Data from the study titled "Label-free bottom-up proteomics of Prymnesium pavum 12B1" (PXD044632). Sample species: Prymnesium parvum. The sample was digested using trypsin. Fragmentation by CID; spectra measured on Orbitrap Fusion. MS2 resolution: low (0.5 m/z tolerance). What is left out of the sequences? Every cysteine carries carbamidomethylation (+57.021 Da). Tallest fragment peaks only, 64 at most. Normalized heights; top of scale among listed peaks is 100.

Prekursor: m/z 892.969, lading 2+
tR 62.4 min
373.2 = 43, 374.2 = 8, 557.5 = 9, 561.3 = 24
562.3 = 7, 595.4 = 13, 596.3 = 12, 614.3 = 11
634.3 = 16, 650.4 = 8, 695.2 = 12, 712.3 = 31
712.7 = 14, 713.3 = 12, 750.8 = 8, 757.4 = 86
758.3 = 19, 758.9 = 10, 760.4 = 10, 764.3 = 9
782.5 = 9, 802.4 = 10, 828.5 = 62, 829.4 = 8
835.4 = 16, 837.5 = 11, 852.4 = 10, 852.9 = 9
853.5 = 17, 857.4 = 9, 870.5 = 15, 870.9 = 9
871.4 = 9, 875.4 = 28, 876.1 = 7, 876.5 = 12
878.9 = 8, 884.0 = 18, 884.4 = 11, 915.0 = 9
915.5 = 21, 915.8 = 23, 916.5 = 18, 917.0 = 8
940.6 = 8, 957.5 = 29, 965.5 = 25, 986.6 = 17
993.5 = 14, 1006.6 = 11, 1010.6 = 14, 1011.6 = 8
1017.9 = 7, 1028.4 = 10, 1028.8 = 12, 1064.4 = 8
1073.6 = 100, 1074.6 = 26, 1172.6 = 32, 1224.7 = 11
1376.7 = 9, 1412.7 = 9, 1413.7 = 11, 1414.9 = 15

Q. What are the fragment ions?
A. 373.2: y3, 561.3: y5, 757.4: y7, 828.5: y8, 915.5: y9, 986.6: y10, 1073.6: y11, 1172.6: y12, 712.3: b7, 870.5: b9, 957.5: b10, 1224.7: b13, 1412.7: b15, 595.4: b6-H2O, 782.5: b8-NH3, 852.4: b9-H2O, 853.5: b9-NH3, 940.6: b10-NH3, 1010.6: b11-H2O, 884.0: parent-H2O^2+, 374.2: y3 iso1, 562.3: y5 iso1, 758.3: y7 iso1, 829.4: y8 iso1, 1074.6: y11 iso1

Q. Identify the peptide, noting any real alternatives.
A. SAVLNQVSASAPVSTPEK
Match probability: 99%

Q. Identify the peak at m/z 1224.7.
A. The ion at m/z 1224.7 is b13, corresponding to the first 13 residues (SAVLNQVSASAPV), charge 1+.

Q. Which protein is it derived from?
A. Uncharacterized protein (AB1Y20_011194, A0AB34INW5), residues 3052 to 3069.